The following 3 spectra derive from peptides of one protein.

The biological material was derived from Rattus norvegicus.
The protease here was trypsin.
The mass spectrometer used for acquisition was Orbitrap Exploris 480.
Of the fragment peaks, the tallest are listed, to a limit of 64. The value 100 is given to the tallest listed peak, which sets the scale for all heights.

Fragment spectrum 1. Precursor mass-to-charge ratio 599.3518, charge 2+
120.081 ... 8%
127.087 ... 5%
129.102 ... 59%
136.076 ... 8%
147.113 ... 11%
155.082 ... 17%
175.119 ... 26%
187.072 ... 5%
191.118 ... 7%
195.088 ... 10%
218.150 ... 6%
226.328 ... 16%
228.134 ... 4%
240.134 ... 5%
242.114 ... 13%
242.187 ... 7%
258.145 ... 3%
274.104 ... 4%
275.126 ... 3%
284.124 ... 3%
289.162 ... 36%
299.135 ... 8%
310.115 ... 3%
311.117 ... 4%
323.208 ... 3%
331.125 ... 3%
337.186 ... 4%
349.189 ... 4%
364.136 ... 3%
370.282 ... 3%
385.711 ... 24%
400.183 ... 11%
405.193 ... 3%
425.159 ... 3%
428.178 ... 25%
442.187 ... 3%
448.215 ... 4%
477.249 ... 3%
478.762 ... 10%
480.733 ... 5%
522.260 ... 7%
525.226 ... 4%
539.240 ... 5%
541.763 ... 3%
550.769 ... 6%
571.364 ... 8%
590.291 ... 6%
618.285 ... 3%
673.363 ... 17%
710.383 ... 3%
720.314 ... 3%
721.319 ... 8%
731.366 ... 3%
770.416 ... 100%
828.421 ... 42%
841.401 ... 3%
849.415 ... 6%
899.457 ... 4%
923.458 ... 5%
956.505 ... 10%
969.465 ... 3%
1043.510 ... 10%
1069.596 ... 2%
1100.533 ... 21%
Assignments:
  175.119 y1+
  618.285 y5+
  731.366 y6+
  828.421 y7+
  956.505 y8+
  478.762 y8++
  1069.596 y9+
  242.187 b2+
  370.282 b3+
Possible peptides:
1. KLKPLGEQER, very strong, 99%

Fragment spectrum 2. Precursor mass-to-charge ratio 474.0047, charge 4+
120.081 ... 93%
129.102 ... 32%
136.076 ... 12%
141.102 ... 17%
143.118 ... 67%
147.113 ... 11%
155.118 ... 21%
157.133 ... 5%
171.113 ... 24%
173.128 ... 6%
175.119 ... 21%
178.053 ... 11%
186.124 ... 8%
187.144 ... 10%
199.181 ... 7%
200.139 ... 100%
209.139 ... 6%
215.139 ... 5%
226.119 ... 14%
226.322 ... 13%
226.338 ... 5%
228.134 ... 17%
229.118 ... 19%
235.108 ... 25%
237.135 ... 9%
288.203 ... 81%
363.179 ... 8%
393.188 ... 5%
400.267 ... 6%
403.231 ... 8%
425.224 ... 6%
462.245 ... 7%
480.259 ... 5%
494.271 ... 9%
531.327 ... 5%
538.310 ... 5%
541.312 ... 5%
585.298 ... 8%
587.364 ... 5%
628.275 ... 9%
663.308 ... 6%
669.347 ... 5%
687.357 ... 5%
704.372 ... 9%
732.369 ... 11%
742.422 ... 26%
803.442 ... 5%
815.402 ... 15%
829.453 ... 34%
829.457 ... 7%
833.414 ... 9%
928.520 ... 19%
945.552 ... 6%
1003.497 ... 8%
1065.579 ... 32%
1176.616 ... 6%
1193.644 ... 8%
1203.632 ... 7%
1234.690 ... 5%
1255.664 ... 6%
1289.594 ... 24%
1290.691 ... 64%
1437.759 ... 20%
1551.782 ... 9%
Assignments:
  175.119 y1+
  288.203 y2+
  403.231 y3+
  531.327 y4+
  742.422 y6+
  829.453 y7+
  928.520 y8+
  1065.579 y9+
  1193.644 y10+
  1290.691 y11+
  1437.759 y12+
  228.134 b2+
  1176.616 y10-NH3+
  585.298 b5-H2O+
  200.139 a2+
  209.139 int HV-CO
  226.119 int PQ
  229.118 int LD
  237.135 int HV
  363.179 int PQH
  462.245 int PQHV
  120.081 F immonium
Possible peptides:
1. NILDFPQHVSPNKDIR, very strong, 99%

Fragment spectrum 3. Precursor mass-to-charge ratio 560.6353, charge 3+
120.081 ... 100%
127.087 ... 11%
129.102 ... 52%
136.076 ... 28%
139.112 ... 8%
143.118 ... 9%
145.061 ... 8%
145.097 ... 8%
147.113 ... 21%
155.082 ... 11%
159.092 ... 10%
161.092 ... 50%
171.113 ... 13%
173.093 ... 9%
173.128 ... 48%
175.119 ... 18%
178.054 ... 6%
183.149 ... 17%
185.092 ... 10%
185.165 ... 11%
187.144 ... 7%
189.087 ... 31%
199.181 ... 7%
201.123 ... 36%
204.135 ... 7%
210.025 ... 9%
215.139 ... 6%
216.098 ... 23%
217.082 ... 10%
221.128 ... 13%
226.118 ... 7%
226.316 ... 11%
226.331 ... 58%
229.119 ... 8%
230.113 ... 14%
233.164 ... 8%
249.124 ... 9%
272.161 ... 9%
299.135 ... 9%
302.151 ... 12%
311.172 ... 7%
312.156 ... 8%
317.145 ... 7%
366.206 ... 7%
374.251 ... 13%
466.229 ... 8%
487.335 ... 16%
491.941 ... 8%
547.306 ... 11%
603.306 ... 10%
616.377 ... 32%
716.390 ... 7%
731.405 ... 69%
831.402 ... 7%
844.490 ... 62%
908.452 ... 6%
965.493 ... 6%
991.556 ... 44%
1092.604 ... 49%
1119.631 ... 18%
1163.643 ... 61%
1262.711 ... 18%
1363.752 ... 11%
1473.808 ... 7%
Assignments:
  147.113 y1+
  374.251 y3+
  487.335 y4+
  616.377 y5+
  731.405 y6+
  366.206 y6++
  844.490 y7+
  991.556 y8+
  1092.604 y9+
  1163.643 y10+
  1262.711 y11+
  1363.752 y12+
  189.087 b2+
  317.145 b3+
  129.102 y1-H2O+
  1473.808 y13-H2O+
  299.135 b3-H2O+
  161.092 a2+
  143.118 int VA-CO
  145.097 int AT-CO
  155.082 int AT-H2O
  171.113 int VA
  173.093 int AT
  173.128 int TV-CO
  201.123 int TV
  216.098 int SQ
  221.128 int TF-CO
  229.119 int LD
  230.113 int QT
  249.124 int TF
  272.161 int TVA
  120.081 F immonium
Possible peptides:
1. TSQTVATFLDELARK, very strong, 99%

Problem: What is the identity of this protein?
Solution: Thimet oligopeptidase (Thop1, P24155).

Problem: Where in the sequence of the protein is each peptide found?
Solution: NILDFPQHVSPNKDIR (80-95), TSQTVATFLDELARK (287-301), KLKPLGEQER (301-310).

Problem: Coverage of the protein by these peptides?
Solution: The covered part amounts to 40 of 687 residues (6%).